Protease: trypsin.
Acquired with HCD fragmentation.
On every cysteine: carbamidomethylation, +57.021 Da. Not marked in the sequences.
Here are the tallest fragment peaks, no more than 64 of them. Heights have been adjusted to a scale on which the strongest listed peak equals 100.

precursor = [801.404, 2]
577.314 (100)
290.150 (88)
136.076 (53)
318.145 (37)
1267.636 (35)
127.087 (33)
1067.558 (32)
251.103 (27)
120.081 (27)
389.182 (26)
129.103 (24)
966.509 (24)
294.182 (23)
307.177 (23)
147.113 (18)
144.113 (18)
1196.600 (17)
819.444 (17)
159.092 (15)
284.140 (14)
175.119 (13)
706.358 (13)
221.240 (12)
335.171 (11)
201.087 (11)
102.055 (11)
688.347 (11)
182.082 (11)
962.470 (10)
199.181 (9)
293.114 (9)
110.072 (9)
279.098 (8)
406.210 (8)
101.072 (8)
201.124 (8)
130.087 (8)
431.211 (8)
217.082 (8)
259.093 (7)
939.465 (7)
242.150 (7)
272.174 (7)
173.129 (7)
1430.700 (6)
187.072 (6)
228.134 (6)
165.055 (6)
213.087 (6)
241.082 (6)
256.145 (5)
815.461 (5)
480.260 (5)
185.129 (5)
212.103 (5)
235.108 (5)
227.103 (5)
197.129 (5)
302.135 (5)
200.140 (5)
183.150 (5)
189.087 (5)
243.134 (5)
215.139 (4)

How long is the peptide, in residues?
12 residues in total.

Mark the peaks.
{"147.113": "y1+", "294.182": "y2+", "480.260": "y3+", "577.314": "y4+", "706.358": "y5+", "819.444": "y6+", "966.509": "y7+", "1067.558": "y8+", "1196.600": "y9+", "1267.636": "y10+", "1430.700": "y11+", "335.171": "b2+", "406.210": "b3+", "129.103": "y1-H2O+", "130.087": "y1-NH3+", "688.347": "y5-H2O+", "318.145": "b2-NH3+", "389.182": "b3-NH3+", "144.113": "a1+", "307.177": "a2+", "201.087": "int. AE", "215.139": "int. LE-CO", "227.103": "int. EP", "235.108": "int. YA", "243.134": "int. LE", "256.145": "int. PW-CO", "284.140": "int. PW", "302.135": "int. AET", "431.211": "int. PWF", "102.055": "immonium E", "120.081": "immonium F", "136.076": "immonium Y", "159.092": "immonium W"}

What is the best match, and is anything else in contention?
(+43.01)-KYAETFLEPWFK
Estimated probability: 0.95

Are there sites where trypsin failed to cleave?
The missed-cleavage count is 1, with no cut after K1.